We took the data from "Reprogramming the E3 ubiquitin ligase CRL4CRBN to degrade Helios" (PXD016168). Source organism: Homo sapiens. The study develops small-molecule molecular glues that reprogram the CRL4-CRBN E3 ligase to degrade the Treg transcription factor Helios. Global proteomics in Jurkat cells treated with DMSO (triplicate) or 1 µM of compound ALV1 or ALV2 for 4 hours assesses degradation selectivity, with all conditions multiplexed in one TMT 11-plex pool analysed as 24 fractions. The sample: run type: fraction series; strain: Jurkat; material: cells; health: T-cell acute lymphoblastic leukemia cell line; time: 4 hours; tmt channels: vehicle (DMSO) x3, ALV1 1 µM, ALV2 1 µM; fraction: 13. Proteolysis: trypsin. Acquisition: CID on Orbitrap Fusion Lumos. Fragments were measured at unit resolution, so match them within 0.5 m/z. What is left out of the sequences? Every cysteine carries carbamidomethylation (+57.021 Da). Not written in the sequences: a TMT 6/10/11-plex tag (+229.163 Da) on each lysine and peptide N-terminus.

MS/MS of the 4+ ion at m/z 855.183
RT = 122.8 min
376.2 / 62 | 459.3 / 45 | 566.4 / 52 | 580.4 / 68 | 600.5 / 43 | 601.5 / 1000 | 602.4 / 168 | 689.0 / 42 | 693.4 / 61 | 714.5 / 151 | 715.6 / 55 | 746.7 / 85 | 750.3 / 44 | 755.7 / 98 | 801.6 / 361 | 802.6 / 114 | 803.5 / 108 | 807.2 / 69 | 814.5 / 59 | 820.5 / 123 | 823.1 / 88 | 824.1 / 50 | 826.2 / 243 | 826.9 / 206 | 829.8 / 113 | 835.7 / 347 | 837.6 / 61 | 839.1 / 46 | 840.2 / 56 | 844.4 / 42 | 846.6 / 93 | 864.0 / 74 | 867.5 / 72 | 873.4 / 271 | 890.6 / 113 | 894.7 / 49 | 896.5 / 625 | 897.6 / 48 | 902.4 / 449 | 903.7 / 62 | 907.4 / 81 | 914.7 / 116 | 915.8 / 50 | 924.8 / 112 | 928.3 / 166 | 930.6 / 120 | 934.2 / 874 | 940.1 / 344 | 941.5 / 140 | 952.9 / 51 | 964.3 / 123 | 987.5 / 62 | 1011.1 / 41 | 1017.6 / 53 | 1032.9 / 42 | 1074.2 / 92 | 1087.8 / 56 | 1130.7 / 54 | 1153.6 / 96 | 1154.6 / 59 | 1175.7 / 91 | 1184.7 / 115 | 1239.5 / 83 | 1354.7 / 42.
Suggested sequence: NDSFFTPDSNHNSLSQSTTGHLSLPQK [almost certain, 99%]
Modifications: only the fixed ones; Formula: C142[13C]8H231N39[15N]2O50; Monoisotopic mass: 3416.7003 Da; Protein match: Regulation of nuclear pre-mRNA domain-containing protein 2 (RPRD2, Q5VT52); Location: 934-960
Peaks accounted for: {"376.2": "y1", "459.3": "b2", "601.5": "y3", "602.4": "y3 iso1", "693.4": "b4", "714.5": "y4", "715.6": "y4 iso1", "746.7": "b11(2+)", "755.7": "y19(3+)", "801.6": "y5", "802.6": "y5 iso1", "807.2": "y13(2+)", "826.9": "y21(3+)", "835.7": "b21(3+)", "873.4": "b22(3+)", "902.4": "b23(3+)", "907.4": "y15(2+)", "914.7": "y6", "915.8": "y6 iso1", "940.1": "b24(3+)", "941.5": "b6", "964.3": "y16(2+)", "1011.1": "b16(2+)", "1032.9": "y17(2+)", "1153.6": "b8", "1154.6": "b8 iso1", "1239.5": "y21(2+)", "1354.7": "b10"}